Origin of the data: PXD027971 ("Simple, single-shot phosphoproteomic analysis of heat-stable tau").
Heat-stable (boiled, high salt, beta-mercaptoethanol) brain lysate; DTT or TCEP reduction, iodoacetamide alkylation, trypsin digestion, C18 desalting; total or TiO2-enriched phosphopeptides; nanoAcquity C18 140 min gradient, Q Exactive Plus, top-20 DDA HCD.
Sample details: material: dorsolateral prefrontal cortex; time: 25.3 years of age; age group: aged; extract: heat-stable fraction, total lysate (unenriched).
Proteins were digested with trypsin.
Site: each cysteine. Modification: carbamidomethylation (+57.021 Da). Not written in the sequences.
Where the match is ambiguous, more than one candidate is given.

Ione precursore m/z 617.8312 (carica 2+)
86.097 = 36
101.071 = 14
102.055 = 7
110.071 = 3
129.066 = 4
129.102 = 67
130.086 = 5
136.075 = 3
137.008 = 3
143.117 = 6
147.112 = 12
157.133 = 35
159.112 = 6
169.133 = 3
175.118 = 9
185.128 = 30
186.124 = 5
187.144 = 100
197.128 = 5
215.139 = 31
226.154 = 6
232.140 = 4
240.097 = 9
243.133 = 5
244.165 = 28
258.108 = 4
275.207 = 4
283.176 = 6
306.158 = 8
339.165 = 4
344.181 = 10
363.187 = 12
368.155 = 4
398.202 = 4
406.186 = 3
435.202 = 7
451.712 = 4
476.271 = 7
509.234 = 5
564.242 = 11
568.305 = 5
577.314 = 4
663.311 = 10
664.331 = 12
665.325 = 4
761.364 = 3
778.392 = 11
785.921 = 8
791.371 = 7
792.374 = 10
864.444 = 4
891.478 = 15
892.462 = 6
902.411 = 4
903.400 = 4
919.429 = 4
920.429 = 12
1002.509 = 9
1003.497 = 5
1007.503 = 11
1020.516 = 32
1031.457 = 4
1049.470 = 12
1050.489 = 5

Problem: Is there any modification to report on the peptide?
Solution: None to report.

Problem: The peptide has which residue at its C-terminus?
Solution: Lysine, K.

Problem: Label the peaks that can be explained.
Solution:
147.112  y1
363.187  y3
476.271  y4
577.314  y5
778.392  y7
891.478  y8
1020.516  y9
215.139  b2
344.181  b3
129.102  y1-H2O
130.086  y1-NH3
761.364  y7-NH3
1002.509  y9-H2O
1003.497  y9-NH3
197.128  b2-H2O
187.144  a2
243.133  internal-IE
86.097  immonium L/I
102.055  immonium E

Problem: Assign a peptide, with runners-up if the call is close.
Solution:
#1 TIELNSTITDK, 99%

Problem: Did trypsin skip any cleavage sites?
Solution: No missed sites.